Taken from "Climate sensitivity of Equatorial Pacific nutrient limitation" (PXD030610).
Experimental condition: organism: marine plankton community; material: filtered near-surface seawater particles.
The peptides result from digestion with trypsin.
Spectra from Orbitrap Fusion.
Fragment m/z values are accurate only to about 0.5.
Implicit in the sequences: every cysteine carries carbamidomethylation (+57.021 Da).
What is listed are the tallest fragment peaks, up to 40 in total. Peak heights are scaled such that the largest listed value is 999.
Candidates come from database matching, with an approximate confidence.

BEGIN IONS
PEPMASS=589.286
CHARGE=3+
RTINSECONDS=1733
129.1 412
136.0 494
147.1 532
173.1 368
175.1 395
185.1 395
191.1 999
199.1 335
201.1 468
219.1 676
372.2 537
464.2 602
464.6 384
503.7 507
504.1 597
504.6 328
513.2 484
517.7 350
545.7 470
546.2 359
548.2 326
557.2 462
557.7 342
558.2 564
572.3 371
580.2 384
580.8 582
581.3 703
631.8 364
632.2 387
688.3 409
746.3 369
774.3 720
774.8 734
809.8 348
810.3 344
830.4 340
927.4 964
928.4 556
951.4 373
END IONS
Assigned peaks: 147.1 = y1 +K | 372.2 = y3 +PQ | 830.4 = y7 | 927.4 = y8 +P | 464.2 = y8^2 | 545.7 = y9^2 +Y | 632.2 = y11^2 +GD | 688.3 = y12^2 +L | 774.8 = y14^2 +GD | 809.8 = y15^2 +A | 219.1 = b2 +FA | 504.1 = b5 +GDL | 129.1 = y1-H2O | 191.1 = a2 | 746.3 = b14^2 or y13^2 | 136.0 = Y immonium | 928.4 = y8 M+1
Hits:
1. FAGDLGDYPENSKPQK: very high
Formula: C78H116N20O27; Bond coverage: 9 of 15; Neutral mass: 1764.836 Da; Stretches of unproven order: G3-D4, G6-D7, E10-K13, P14-Q15